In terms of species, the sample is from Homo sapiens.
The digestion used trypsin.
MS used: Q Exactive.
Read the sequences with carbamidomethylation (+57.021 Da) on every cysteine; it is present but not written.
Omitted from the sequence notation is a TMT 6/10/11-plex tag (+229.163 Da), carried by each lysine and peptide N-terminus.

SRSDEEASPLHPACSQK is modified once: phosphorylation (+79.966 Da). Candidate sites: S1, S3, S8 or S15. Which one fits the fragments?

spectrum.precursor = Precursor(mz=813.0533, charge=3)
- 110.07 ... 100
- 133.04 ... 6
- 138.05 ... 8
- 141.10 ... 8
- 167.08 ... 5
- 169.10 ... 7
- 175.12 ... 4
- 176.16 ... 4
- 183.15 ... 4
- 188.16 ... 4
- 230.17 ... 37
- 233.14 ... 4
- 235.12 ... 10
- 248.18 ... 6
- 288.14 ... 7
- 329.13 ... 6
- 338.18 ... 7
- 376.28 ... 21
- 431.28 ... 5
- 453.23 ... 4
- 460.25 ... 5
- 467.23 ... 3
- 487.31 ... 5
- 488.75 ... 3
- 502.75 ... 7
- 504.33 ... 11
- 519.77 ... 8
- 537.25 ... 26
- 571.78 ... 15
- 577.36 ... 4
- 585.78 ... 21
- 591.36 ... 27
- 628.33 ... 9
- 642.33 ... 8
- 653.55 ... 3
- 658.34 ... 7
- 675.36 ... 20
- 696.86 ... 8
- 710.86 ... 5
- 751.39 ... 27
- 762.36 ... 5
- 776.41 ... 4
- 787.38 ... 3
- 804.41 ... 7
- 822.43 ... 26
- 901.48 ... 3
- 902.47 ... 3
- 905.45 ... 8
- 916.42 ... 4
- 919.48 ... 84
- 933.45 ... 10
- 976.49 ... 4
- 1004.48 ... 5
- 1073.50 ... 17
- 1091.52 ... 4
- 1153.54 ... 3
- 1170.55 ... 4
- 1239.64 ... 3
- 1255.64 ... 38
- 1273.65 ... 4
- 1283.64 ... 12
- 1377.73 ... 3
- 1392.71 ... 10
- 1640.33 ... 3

The site is S8, and the peptide is written SRSDEEAS(ph)PLHPACSQK. Judged by b4 at 675.36, b5 at 804.41 and b6 at 933.45, the fit is to S8 and not to S3. It is S8, and not S1, that fits b4 at 675.36, b5 at 804.41 and b6 at 933.45. The modification must be on S8, not on S15, to fit y3 at 591.36, y4 at 751.39 and y6 at 919.48.

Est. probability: 0.99
Peaks accounted for: 376.28: y1; 504.33: y2; 591.36: y3; 751.39: y4; 822.43: y5; 919.48: y6; 460.25: y6^2+; 675.36: b4; 338.18: b4^2+; 804.41: b5; 933.45: b6; 467.23: b6^2+; 1004.48: b7; 502.75: b7^2+; 487.31: y2-NH3; 901.48: y6-H2O; 519.77: y7-H2O^2+; 658.34: b4-NH3; 787.38: b5-NH3; 916.42: b6-NH3; 1073.50: b8-H3PO4; 537.25: b8-H3PO4^2+; 1170.55: b9-H3PO4; 585.78: b9-H3PO4^2+; 1283.64: b10-H3PO4; 642.33: b10-H3PO4^2+; 710.86: b11-H3PO4^2+; 776.41: a5; 905.45: a6; 976.49: a7; 141.10: PA-CO internal; 169.10: PA internal; 235.12: HP internal; 329.13: PAC internal; 110.07: imm(H); 133.04: imm(C(cam)); 230.17: whole tag